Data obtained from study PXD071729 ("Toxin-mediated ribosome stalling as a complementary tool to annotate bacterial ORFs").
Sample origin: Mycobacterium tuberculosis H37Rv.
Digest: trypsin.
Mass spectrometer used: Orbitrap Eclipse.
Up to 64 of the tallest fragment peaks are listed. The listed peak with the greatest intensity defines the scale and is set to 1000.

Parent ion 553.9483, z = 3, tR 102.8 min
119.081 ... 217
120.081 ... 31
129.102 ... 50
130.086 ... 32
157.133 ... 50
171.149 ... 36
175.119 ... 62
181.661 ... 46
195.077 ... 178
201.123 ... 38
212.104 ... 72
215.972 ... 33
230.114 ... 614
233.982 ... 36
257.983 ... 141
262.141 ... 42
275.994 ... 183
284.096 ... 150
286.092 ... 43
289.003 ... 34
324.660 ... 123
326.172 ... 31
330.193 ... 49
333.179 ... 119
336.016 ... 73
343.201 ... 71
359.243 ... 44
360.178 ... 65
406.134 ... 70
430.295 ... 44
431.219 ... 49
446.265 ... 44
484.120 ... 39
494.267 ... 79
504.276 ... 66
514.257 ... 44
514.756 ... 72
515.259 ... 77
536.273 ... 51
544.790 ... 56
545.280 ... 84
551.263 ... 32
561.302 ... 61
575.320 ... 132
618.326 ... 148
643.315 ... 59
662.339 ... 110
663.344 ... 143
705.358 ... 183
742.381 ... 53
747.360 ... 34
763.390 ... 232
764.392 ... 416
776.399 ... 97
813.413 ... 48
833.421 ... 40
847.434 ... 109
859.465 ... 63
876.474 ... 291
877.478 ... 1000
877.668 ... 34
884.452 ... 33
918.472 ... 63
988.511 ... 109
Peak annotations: 175.119 [y1+]; 359.243 [y3+]; 561.302 [y5+]; 618.326 [y6+]; 705.358 [y7+]; 776.399 [y8+]; 847.434 [y9+]; 918.472 [y10+]; 515.259 [b6+]; 643.315 [b7+]; 742.381 [b8+]; 813.413 [b9+]; 884.452 [b10+]
Top hit: AGASVEQVAAASGSDIAR
Confidence: 90%
Other contenders: none found
PTMs: none | Molecular formula: C67H114N22O27 | Calculated monoisotopic mass: 1658.8224 Da | Error: +0.4 ppm | Share of listed intensity explained: 15% | Backbone bonds with an ion: 10 of 17 | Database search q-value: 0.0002 | Source protein: Uncharacterized protein Rv0883c (Rv0883c, P9WKQ7) | Location: 70-87 | Neutral mass: 1658.823 Da
Probable second peptide in the scan: TQLTSEIADK, 2+, precursor 553.29. Ions: 230.114 [b2+]; 262.141 [y2+]; 333.179 [y3+]; 343.201 [b3+]; 446.265 [y4+]; 662.339 [y6+]; 763.390 [y7+]; 876.474 [y8+]